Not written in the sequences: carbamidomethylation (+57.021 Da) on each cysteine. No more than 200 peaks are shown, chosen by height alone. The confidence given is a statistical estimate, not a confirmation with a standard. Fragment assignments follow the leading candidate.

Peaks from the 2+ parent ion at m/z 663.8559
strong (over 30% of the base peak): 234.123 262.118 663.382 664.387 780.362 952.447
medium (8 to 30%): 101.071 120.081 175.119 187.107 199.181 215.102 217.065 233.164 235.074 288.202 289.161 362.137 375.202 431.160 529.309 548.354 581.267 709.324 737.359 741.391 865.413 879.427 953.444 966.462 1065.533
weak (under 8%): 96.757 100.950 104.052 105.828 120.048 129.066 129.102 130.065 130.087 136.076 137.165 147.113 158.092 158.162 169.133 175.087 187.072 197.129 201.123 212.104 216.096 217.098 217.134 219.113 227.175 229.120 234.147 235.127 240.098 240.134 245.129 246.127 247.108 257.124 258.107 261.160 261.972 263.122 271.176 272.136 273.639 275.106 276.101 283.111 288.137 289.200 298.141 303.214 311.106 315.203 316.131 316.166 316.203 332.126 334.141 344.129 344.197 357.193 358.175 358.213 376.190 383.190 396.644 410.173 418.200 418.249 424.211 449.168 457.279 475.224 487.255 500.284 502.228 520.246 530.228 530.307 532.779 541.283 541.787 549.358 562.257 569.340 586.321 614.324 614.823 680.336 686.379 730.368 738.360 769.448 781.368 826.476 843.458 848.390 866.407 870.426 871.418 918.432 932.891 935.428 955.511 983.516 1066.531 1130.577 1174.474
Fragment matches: imm. F (120.081), y1-NH3 (158.092), a2 (169.133), y1 (175.119), b2 (197.129), y2 (303.214), b3 (344.197), b4 (457.279), y4 (529.309), b5 (586.321), y10++ (614.324), y10++ 13C (614.823), y6 (741.391), y7 (870.426), y8 (983.516), y9 (1130.577)
Potential peptides:
1. VPFLEPDPEKR - confident
Mass error: -0.5 ppm
Explained intensity: 14%
Bonds covered: 8 of 10
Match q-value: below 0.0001
Source protein: glutathione transferase (TRIADDRAFT_63816, B3RU75)
Residues: 108-118
Measured neutral mass: 1325.697 Da
Likely interfering peptide: DVM[Oxidation]SVAFSADNR, charge 2, m/z 664.30; its peaks: b2 (215.102), y2 (289.161), b3 (362.137), b4 (449.168), y4 (475.224), y5 (562.257), y6 (709.324), y7 (780.362), y8 (879.427), y9 (966.462)

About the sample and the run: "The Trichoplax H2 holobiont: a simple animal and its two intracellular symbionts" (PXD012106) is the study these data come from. Taxon: Trichoplax sp. H2. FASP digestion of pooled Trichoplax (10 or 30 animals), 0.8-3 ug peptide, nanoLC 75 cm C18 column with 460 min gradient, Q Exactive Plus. Recorded for this sample: material: whole animals. Digestion: trypsin. Dissociation method: HCD.